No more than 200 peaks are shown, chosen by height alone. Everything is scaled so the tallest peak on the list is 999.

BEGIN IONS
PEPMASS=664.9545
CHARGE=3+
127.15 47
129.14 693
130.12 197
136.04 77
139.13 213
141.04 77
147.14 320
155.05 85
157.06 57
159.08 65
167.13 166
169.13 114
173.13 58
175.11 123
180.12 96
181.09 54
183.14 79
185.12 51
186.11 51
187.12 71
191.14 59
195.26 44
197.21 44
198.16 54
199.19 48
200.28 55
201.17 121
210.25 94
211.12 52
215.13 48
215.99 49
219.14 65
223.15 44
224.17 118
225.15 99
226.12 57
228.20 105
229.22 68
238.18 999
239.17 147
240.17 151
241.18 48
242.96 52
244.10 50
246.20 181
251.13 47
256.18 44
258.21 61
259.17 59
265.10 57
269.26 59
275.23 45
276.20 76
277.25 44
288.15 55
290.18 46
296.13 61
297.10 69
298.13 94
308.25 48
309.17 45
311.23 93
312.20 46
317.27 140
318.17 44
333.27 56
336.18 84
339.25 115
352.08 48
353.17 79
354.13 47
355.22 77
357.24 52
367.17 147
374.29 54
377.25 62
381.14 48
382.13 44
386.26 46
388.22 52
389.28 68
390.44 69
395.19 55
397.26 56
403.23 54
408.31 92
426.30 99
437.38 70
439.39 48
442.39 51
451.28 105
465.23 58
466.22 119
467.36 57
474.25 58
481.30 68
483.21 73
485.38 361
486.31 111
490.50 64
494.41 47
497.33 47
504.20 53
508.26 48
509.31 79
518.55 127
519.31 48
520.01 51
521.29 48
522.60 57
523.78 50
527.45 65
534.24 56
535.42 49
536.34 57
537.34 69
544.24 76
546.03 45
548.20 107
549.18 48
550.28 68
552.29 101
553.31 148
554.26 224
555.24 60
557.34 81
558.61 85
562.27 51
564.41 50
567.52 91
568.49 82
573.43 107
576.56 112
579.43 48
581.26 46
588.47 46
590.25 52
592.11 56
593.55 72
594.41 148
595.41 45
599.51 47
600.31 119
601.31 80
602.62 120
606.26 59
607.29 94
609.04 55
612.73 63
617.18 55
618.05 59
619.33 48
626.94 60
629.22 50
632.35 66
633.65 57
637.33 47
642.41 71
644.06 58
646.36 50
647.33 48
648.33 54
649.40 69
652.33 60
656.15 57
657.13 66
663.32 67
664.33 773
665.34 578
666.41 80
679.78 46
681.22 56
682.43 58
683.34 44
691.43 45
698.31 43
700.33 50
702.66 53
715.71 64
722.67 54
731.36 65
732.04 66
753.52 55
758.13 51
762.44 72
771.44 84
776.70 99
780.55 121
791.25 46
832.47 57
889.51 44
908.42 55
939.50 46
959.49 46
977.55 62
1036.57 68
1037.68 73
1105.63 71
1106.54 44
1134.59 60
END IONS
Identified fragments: 129.14 = y1-H2O+, 147.14 = y1+, 167.13 = b2-H3PO4+, 228.20 = y2-H2O+, 238.18 = b3-H3PO4+, 246.20 = y2+, 265.10 = b2+, 317.27 = y3+, 336.18 = b3+, 367.17 = b4-H3PO4+, 426.30 = y8++, 465.23 = b4+, 466.22 = b5-H3PO4+, 485.38 = y5+, 486.31 = y5+ M+1, 594.41 = b6-H3PO4+, 595.41 = b6-H3PO4+ M+1, 607.29 = b11++, 652.33 = y6+, 682.43 = y7-H3PO4+, 753.52 = y8-H3PO4+, 780.55 = y7+ or y15-H3PO4++, 1134.59 = y11+
ID: S(+79.97)PAEVKS(+79.97)PGEAKS(+79.97)PAAVK
Posterior probability: 99%
PTMs: phosphorylation on S1, phosphorylation on S7 and phosphorylation on S13
Chemical formula: C76H132N21O35P3
Calculated monoisotopic mass: 1991.8408 Da
Matched intensity: 25%
Residues whose order the peaks leave open: S1-P2, V5-S7, P8-E10, P14-A15

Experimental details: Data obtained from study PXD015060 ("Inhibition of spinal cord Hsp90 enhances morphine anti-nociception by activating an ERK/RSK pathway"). Origin (species): Mus musculus. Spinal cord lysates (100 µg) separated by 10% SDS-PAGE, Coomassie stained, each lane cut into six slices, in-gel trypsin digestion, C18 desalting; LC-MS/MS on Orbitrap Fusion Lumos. Sample conditions: material: spinal cord lysate; extract: SDS-PAGE gel slice, in-gel trypsin digest. For these measurements the instrument was Orbitrap Fusion Lumos. Fragment m/z values are accurate only to about 0.5.